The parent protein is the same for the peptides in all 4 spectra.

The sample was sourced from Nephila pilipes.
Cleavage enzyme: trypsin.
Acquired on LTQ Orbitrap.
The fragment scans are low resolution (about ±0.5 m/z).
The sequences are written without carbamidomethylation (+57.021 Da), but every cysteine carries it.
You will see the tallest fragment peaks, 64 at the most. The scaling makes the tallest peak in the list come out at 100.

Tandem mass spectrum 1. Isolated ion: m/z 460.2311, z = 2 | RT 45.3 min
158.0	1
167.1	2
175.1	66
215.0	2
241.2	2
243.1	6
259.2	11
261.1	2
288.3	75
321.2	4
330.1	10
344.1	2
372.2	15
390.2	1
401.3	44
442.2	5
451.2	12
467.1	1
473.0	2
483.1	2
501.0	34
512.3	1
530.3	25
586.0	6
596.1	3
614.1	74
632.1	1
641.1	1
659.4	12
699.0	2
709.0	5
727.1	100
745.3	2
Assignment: EMEELIR (confident, 99%)
Peak labels:
158.0	1	?
167.1	2	?
175.1	66	y1
215.0	2	?
241.2	2	?
243.1	6	b2-H2O
259.2	11	?
261.1	2	b2
288.3	75	y2
321.2	4	y5-H2O(2+)
330.1	10	y5(2+)
344.1	2	?
372.2	15	b3-H2O
390.2	1	?
401.3	44	y3
442.2	5	?
451.2	12	prec-H2O(2+)
467.1	1	?
473.0	2	?
483.1	2	?
501.0	34	?
512.3	1	?
530.3	25	y4
586.0	6	?
596.1	3	?
614.1	74	?
632.1	1	?
641.1	1	?
659.4	12	y5
699.0	2	?
709.0	5	?
727.1	100	?
745.3	2	?

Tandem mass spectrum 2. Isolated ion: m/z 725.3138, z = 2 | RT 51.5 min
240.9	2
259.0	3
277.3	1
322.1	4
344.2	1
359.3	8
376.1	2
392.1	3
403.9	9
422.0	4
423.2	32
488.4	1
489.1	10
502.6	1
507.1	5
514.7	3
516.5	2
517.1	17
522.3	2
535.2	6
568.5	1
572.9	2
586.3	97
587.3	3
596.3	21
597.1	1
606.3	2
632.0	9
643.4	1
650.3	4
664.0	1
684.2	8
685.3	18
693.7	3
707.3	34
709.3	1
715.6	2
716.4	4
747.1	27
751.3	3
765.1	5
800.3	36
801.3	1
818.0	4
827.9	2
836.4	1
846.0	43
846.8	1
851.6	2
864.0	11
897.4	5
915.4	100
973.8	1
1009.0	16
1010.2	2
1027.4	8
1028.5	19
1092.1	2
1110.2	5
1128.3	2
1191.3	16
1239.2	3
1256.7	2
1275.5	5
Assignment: EEYIDDVYTM[Oxidation]R (confident, 99%)
Peak labels:
240.9	2	b2-H2O
259.0	3	b2
277.3	1	?
322.1	4	y2
344.2	1	?
359.3	8	?
376.1	2	?
392.1	3	?
403.9	9	?
422.0	4	b3
423.2	32	y3
488.4	1	?
489.1	10	?
502.6	1	?
507.1	5	a4
514.7	3	y8(2+)
516.5	2	?
517.1	17	b4-H2O
522.3	2	?
535.2	6	b4
568.5	1	?
572.9	2	?
586.3	97	y4
587.3	3	y4 M+1
596.3	21	y9(2+)
597.1	1	?
606.3	2	?
632.0	9	?
643.4	1	?
650.3	4	b5
664.0	1	?
684.2	8	?
685.3	18	y5
693.7	3	?
707.3	34	?
709.3	1	?
715.6	2	?
716.4	4	prec-H2O(2+)
747.1	27	b6-H2O
751.3	3	?
765.1	5	b6
800.3	36	y6
801.3	1	y6 M+1
818.0	4	?
827.9	2	?
836.4	1	?
846.0	43	?
846.8	1	?
851.6	2	?
864.0	11	?
897.4	5	y7-H2O
915.4	100	y7
973.8	1	?
1009.0	16	?
1010.2	2	?
1027.4	8	b8
1028.5	19	y8
1092.1	2	?
1110.2	5	?
1128.3	2	?
1191.3	16	y9
1239.2	3	?
1256.7	2	?
1275.5	5	b10

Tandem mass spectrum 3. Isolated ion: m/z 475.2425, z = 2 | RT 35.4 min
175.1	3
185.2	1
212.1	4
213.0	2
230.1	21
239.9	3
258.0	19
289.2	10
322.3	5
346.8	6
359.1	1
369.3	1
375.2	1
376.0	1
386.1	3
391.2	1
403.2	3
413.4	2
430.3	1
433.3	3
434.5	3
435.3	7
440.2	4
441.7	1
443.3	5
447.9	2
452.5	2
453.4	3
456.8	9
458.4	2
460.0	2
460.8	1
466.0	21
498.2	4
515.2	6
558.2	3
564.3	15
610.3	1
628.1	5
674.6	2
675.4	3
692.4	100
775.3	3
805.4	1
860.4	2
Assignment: GSLQELM[Oxidation]R (confident, 99%)
Peak labels:
175.1	3	y1
185.2	1	?
212.1	4	?
213.0	2	?
230.1	21	a3
239.9	3	?
258.0	19	b3
289.2	10	?
322.3	5	y2
346.8	6	y5(2+)
359.1	1	?
369.3	1	?
375.2	1	?
376.0	1	?
386.1	3	b4
391.2	1	?
403.2	3	y6(2+)
413.4	2	?
430.3	1	?
433.3	3	?
434.5	3	?
435.3	7	y3
440.2	4	?
441.7	1	?
443.3	5	?
447.9	2	?
452.5	2	?
453.4	3	?
456.8	9	?
458.4	2	?
460.0	2	?
460.8	1	?
466.0	21	prec-H2O(2+)
498.2	4	b5-NH3
515.2	6	b5
558.2	3	?
564.3	15	y4
610.3	1	?
628.1	5	?
674.6	2	?
675.4	3	y5-NH3
692.4	100	y5
775.3	3	b7
805.4	1	?
860.4	2	?

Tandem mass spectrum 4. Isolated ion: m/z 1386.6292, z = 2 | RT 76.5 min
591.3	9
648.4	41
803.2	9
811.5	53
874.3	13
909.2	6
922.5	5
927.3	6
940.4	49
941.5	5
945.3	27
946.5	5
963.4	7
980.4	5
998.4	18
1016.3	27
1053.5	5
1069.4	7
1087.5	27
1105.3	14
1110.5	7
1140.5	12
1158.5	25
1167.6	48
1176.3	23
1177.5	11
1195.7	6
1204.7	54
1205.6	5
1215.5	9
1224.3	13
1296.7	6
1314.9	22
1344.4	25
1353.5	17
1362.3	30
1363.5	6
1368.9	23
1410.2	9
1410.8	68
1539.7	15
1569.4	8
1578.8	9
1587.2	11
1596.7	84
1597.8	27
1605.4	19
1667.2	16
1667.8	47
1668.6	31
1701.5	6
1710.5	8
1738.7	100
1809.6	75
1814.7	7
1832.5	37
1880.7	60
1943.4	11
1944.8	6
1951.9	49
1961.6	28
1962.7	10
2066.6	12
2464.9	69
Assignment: SGYGPGSGSAAAAAAGEGGEGGIEYGPVYGR (confident, 99%)
Peak labels:
591.3	9	y5
648.4	41	y6
803.2	9	b10-H2O
811.5	53	y7
874.3	13	b11-H2O
909.2	6	?
922.5	5	y8-H2O
927.3	6	?
940.4	49	y8
941.5	5	y8 M+1
945.3	27	b12-H2O
946.5	5	?
963.4	7	b12
980.4	5	?
998.4	18	?
1016.3	27	b13-H2O
1053.5	5	y9
1069.4	7	?
1087.5	27	b14-H2O
1105.3	14	b14
1110.5	7	y10
1140.5	12	?
1158.5	25	b15-H2O
1167.6	48	y11
1176.3	23	b15
1177.5	11	b15 M+1
1195.7	6	y27-H2O(2+)
1204.7	54	y27(2+)
1205.6	5	?
1215.5	9	b16-H2O
1224.3	13	y28-H2O(2+)
1296.7	6	y12
1314.9	22	y29(2+)
1344.4	25	b17-H2O
1353.5	17	y13
1362.3	30	b17
1363.5	6	b17 M+1
1368.9	23	?
1410.2	9	?
1410.8	68	y14
1539.7	15	y15
1569.4	8	?
1578.8	9	?
1587.2	11	?
1596.7	84	y16
1597.8	27	y16 M+1
1605.4	19	b20
1667.2	16	?
1667.8	47	y17
1668.6	31	?
1701.5	6	b22-H2O
1710.5	8	?
1738.7	100	y18
1809.6	75	y19
1814.7	7	b23-H2O
1832.5	37	b23
1880.7	60	y20
1943.4	11	?
1944.8	6	b24-NH3
1951.9	49	y21
1961.6	28	b24
1962.7	10	b24 M+1
2066.6	12	?
2464.9	69	y28

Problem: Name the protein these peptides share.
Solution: Major ampullate spidroin 3B variant 1 (MaSp3B1, A0A8X6QY90).

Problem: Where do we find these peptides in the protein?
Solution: GSLQELMR (22-29), EEYIDDVYTMR (54-64), EMEELIR (136-142), SGYGPGSGSAAAAAAGEGGEGGIEYGPVYGR (604-634).

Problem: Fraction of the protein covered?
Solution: The peptides cover 57 of the 1168 residues, i.e. 5%.